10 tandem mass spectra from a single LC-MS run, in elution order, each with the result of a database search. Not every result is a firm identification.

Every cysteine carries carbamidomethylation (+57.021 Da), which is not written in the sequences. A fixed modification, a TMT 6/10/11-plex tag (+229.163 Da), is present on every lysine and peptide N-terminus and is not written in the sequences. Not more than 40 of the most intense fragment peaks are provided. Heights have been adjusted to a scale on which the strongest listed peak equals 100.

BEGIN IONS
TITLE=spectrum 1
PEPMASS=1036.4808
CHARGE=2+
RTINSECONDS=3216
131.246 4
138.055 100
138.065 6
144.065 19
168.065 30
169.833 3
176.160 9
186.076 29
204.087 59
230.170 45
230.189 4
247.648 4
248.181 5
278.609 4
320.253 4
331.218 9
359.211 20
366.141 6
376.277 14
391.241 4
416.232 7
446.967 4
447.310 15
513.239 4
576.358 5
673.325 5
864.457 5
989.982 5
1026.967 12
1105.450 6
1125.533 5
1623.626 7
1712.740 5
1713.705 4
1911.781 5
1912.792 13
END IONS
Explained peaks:
* 230.170 = intact tag
* 331.218 = a1
* 359.211 = b1
* 376.277 = y1
* 416.232 = b2
* 447.310 = y2
* 576.358 = y3
* 673.325 = b4
* 864.457 = y5
* 1026.967 = parent-NH3²⁺
* 1105.450 = b8
* 1125.533 = y7
* 1623.626 = b12
Suggested sequence: EGPCGSQCTCQEAK picked at isotope +2
Assignment confidence: 99%
Could also be: -
Modified residues: only the fixed ones | Formula: C76[13C]8H138N22[15N]2O30S3 | Protein match: VWFD domain-containing protein (F6WJD5) | Position in protein: 363-376 | Neutral mass: 2070.947 Da (M+2 peak) | Order not shown by the fragments: P3-C4, G5-Q7, C10-Q11

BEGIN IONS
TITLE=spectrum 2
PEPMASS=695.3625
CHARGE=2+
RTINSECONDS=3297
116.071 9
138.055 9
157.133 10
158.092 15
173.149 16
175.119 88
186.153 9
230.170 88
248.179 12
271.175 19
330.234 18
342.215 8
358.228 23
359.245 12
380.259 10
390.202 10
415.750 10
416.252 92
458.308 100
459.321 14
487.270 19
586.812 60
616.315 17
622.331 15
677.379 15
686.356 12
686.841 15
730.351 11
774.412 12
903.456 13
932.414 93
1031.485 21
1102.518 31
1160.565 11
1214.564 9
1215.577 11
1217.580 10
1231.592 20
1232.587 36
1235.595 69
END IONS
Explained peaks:
* 158.092 = y1-NH3
* 175.119 = y1
* 230.170 = intact tag
* 271.175 = y2-NH3
* 330.234 = a1
* 342.215 = y3-NH3
* 358.228 = b1
* 359.245 = y3
* 458.308 = y4
* 487.270 = b2
* 616.315 = b3
* 686.356 = parent-H2O²⁺
* 686.841 = parent-NH3²⁺
* 730.351 = b4
* 774.412 = y7
* 903.456 = y8
* 932.414 = b6
* 1031.485 = b7
* 1102.518 = b8
Suggested sequence: QEENSDVAIR
Assignment confidence: 99%
Could also be: -
Modified residues: only the fixed ones | Formula: C54[13C]4H97N16[15N]O22 | Neutral mass: 1388.710 Da | Order not shown by the fragments: S5-D6

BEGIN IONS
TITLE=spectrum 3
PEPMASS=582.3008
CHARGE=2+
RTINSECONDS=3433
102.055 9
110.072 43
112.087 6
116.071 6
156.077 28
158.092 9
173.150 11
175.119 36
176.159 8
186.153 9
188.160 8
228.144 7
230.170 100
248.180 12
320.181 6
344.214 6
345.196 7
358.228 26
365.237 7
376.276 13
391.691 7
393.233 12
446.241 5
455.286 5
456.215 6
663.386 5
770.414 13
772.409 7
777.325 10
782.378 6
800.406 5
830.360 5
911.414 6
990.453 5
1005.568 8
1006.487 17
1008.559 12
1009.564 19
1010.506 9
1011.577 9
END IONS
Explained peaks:
* 102.055 = E immonium
* 112.087 = R-NH3 immonium
* 158.092 = y1-NH3
* 175.119 = y1
* 230.170 = intact tag
* 777.325 = b4
Suggested sequence: ECEEVIR
Assignment confidence: 50%
Could also be: none of these, 50%
Neutral mass: 1162.587 Da

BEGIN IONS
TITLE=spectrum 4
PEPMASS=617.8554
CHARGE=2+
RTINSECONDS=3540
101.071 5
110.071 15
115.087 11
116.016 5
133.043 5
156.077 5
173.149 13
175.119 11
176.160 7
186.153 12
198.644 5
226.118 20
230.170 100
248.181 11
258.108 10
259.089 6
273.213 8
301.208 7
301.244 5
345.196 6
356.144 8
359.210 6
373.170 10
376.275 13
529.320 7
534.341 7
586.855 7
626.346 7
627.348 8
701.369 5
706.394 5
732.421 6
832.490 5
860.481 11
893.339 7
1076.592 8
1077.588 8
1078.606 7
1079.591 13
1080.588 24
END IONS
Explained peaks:
* 230.170 = intact tag
* 273.213 = a1
* 301.208 = b1
* 376.275 = y1
* 529.320 = b3
* 534.341 = y3
* 701.369 = b5
* 706.394 = y5
Suggested sequence: AIDGDTGK
Assignment confidence: 40%
Could also be: none of these, 60%
Neutral mass: 1233.696 Da

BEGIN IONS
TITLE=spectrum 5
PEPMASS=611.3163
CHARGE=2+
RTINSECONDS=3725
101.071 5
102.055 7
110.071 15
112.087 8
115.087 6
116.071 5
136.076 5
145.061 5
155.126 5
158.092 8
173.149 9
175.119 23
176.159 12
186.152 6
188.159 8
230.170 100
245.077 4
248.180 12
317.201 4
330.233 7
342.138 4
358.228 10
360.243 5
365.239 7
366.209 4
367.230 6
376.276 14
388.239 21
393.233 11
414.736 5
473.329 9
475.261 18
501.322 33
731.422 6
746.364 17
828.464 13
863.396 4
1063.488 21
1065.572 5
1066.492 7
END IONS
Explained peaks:
* 101.071 = Q immonium
* 112.087 = R-NH3 immonium
* 158.092 = y1-NH3
* 175.119 = y1
* 230.170 = intact tag
* 330.233 = a1
* 358.228 = b1
* 475.261 = y4
* 746.364 = b4
* 863.396 = y7
Suggested sequence: QWSDVSNR picked at isotope +1
Assignment confidence: 30%
Could also be: none of these, 70%
Neutral mass: 1220.618 Da (M+1 peak)

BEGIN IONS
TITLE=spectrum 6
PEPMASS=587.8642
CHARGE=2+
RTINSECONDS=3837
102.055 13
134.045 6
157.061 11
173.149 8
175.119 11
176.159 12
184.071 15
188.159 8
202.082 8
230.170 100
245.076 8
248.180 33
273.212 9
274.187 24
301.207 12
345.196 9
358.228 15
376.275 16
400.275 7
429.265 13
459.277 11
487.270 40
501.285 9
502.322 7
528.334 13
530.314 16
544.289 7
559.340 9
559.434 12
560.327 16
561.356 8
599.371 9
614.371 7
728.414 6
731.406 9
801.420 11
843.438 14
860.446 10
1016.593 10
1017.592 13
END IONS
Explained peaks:
* 230.170 = intact tag
* 345.196 = b1
* 376.275 = y1
* 501.285 = b3
* 561.356 = y3
* 614.371 = b4
Suggested sequence: DGVIGQK
Assignment confidence: 35%
Could also be: none of these, 65%
Neutral mass: 1173.714 Da

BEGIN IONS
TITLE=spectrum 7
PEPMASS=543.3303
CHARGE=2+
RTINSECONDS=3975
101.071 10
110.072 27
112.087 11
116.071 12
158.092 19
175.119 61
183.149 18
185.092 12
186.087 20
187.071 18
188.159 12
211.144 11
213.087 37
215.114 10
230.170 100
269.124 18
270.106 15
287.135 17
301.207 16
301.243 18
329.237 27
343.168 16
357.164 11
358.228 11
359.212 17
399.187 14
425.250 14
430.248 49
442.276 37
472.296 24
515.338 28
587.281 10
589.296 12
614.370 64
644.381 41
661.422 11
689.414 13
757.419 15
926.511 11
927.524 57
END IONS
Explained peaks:
* 112.087 = R-NH3 immonium
* 158.092 = y1-NH3
* 175.119 = y1
* 215.114 = y2-NH3
* 230.170 = intact tag
* 301.243 = a1
* 329.237 = b1
* 425.250 = y4-NH3
* 442.276 = y4
* 515.338 = b3
* 644.381 = b4
* 757.419 = y7
Suggested sequence: VVSEPLGR
Assignment confidence: 95%
Could also be: -
Modified residues: only the fixed ones | Formula: C45[13C]4H85N12[15N]O14 | Protein match: Deoxyribonuclease-1 (DNASE1, Q4AEE3) | Position in protein: 88-95 | Neutral mass: 1084.646 Da | Order not shown by the fragments: V2-S3, P5-G7

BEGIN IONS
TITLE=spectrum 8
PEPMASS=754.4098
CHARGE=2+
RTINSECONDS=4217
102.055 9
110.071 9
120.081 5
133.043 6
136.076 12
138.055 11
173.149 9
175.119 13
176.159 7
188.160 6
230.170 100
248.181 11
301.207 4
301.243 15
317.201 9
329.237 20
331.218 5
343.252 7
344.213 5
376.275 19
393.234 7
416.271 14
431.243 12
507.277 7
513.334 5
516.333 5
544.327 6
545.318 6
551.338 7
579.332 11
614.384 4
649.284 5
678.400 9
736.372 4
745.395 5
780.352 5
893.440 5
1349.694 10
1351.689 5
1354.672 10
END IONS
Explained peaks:
* 102.055 = E immonium
* 110.071 = H immonium
* 120.081 = F immonium
* 133.043 = C(cam) immonium
* 230.170 = intact tag
* 344.213 = b1
* 376.275 = y1
* 513.334 = y2
* 614.384 = y3
* 745.395 = parent-NH3²⁺
* 780.352 = b4
* 893.440 = b5
Suggested sequence: NECFLTHK picked at isotope +1
Assignment confidence: 85%
Could also be: none of these, 15%
Modified residues: only the fixed ones | Formula: C61[13C]8H109N15[15N]2O18S | Neutral mass: 1506.805 Da (M+1 peak) | Order not shown by the fragments: E2-F4

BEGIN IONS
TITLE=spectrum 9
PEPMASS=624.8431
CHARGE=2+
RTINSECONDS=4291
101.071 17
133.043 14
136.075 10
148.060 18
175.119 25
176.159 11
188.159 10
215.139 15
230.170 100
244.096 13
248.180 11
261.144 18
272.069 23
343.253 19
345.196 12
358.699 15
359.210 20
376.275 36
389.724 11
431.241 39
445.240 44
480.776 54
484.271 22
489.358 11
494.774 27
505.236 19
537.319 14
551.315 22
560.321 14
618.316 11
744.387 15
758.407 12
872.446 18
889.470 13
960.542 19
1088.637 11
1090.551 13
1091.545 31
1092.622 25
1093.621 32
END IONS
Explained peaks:
* 101.071 = Q immonium
* 136.075 = Y immonium
* 148.060 = y1
* 230.170 = intact tag
* 261.144 = y2
* 345.196 = b1
* 445.240 = b5²⁺
* 484.271 = b2-NH3
* 494.774 = b6²⁺
* 551.315 = b7²⁺
* 744.387 = b4-NH3
* 872.446 = b5-NH3
* 889.470 = b5
Suggested sequence: DRPYQVLE
Assignment confidence: 95%
Could also be: -
Modified residues: only the fixed ones | Formula: C53[13C]4H90N13[15N]O17 | Protein match: Lipocalin/cytosolic fatty-acid binding domain-containing protein (A0A3Q2I444) | Position in protein: 137-144 | Neutral mass: 1247.672 Da | Order not shown by the fragments: R2-Q5

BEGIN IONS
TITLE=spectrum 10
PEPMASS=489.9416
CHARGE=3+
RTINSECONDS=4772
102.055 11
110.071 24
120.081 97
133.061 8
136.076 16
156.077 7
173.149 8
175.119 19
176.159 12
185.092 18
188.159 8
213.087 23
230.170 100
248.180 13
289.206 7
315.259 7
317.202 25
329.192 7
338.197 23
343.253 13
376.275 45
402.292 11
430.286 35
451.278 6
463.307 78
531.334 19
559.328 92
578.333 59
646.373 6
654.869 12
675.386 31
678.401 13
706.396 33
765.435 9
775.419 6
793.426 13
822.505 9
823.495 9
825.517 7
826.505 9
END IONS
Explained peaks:
* 102.055 = E immonium
* 120.081 = F immonium
* 185.092 = internal-SP
* 213.087 = internal-PD
* 230.170 = intact tag
* 289.206 = a1
* 317.202 = b1
* 329.192 = y4-H2O²⁺
* 338.197 = y4²⁺
* 376.275 = y1
* 402.292 = a2
* 430.286 = b2
* 463.307 = y2
* 531.334 = a3
* 559.328 = b3
* 578.333 = y3
* 675.386 = y4
* 678.401 = a4
* 706.396 = b4
* 765.435 = a5
* 775.419 = b5-H2O
* 793.426 = b5
Suggested sequence: SLEFSPDSK
Assignment confidence: 99%
Could also be: -
Modified residues: only the fixed ones | Formula: C60[13C]8H108N12[15N]2O21 | Neutral mass: 1466.803 Da | Order not shown by the fragments: none

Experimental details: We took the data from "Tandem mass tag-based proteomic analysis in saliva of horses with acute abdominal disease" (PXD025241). organism=Equus caballus. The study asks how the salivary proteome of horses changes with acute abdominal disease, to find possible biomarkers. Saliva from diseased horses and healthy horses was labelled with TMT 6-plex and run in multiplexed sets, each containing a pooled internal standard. The sample: material: saliva; mixed conditions: acute abdominal disease and healthy horses with pooled internal standard. Proteolysis: trypsin. Recorded on Q Exactive Plus.